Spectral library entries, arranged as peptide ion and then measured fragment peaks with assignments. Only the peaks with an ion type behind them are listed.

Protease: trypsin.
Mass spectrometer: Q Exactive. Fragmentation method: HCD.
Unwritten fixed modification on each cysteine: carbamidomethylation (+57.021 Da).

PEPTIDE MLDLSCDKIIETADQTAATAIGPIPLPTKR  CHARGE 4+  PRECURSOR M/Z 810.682
    (978.609 999) y9
    (711.451 788) y6
    (921.588 724) y8
    (875.497 603) y17^2+
    (360.158 540) b3
    (1076.512 417) b9
    (1026.060 339) y20^2+
    (1091.699 337) y10
    (753.955 330) y15^2+
    (999.204 321) y28^3+
    (961.537 297) y19^2+
    (245.132 290) b2
    (667.911 248) y13^2+
    (703.434 236) y14^2+
    (1189.595 230) b10
    (817.984 222) y16^2+
    (911.014 221) y18^2+
    (489.808 220) y9^2+
    (501.315 216) y4
    (963.424 175) b8
    (923.166 167) y26^3+
    (356.229 159) y6^2+
    (1318.638 159) b11
    (1082.610 157) y21^2+
    (461.299 134) y8^2+
    (546.351 127) y10^2+
    (244.092 121) int(DQ)
    (960.862 114) y27^3+
    (632.395 108) y12^2+
    (473.244 98) b4
    (908.922 91) b16-H2O^2+
    (944.443 88) b17-H2O^2+
    (701.337 86) b12-H2O^2+
Estimated confidence: high

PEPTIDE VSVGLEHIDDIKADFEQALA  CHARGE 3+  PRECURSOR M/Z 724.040
    (1178.604 999) b11
    (203.139 665) y2
    (984.488 655) b18^2+
    (948.971 518) b17^2+
    (187.108 495) b2
    (884.939 457) b16^2+
    (1065.519 376) b10
    (975.979 330) b18-NH3^2+
    (159.113 291) a2
    (185.128 267) y2-H2O
    (940.456 265) b17-NH3^2+
    (268.165 213) b3-H2O
    (722.380 198) b7
    (975.482 178) y9-NH3
    (277.117 150) int(FE)
    (992.500 136) y9
    (875.943 126) b16-H2O^2+
    (939.968 125) b17-H2O^2+
    (1306.693 112) b12
    (463.184 106) int(ADFE)
    (1377.736 105) b13
    (405.175 105) int(FEQ)
Estimated confidence: high

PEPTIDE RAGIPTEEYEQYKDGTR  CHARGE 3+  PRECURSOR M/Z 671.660
    (854.436 999) b8
    (665.988 633) precursor-NH3^3+
    (333.187 626) y3
    (739.374 624) y6
    (398.250 623) b4
    (725.395 463) b7
    (576.310 454) y5
    (996.474 425) y8
    (867.433 417) y7
    (580.271 398) y9^2+
    (448.214 359) y4
    (1146.543 349) b10
    (175.119 347) y1
    (1017.499 346) b9
    (665.659 277) precursor-H2O^3+
    (840.892 276) b14^2+
    (808.365 214) y13^2+
    (1274.598 189) b11
    (425.708 185) y7-NH3^2+
    (1159.539 171) y9
    (509.253 153) b9^2+
    (354.195 152) b7-H2O^2+
    (489.733 139) y8-H2O^2+
    (434.219 138) y7^2+
    (425.214 134) y7-H2O^2+
    (427.721 134) b8^2+
    (498.739 133) y8^2+
    (644.794 131) y10^2+
    (370.255 130) a4
    (850.409 129) y7-NH3
Estimated confidence: high

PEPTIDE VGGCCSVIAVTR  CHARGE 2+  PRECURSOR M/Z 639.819
    (428.261 999) y4-H2O
    (559.356 683) y5
    (905.486 683) y8
    (745.456 623) y7
    (446.272 610) y4
    (276.166 354) y2
    (658.424 276) y6
    (375.234 223) y3
    (1179.558 222) y11
    (133.043 204) imm(C(cam))
    (175.119 139) y1
    (157.097 131) b2
    (374.149 129) b4
    (346.153 124) a4
    (533.261 111) y9^2+
    (275.081 104) int(GGC)
    (218.059 100) int(GC)
    (1122.532 83) y10
    (214.118 73) b3
    (453.248 60) y8^2+
    (590.282 56) y11^2+
    (621.207 56) b6
    (129.102 52) a2
    (720.279 47) b7
    (321.068 46) int(CC)
    (1065.516 46) y9
    (378.089 44) int(GCC)
    (692.284 44) a7
    (904.401 42) b9
    (435.111 41) int(GGCC)
    (603.204 33) b6-H2O
    (593.219 29) a6
    (190.064 29) int(GC-CO)
    (259.139 29) y2-NH3
    (702.271 28) b7-H2O
    (561.772 27) y10^2+
Estimated confidence: high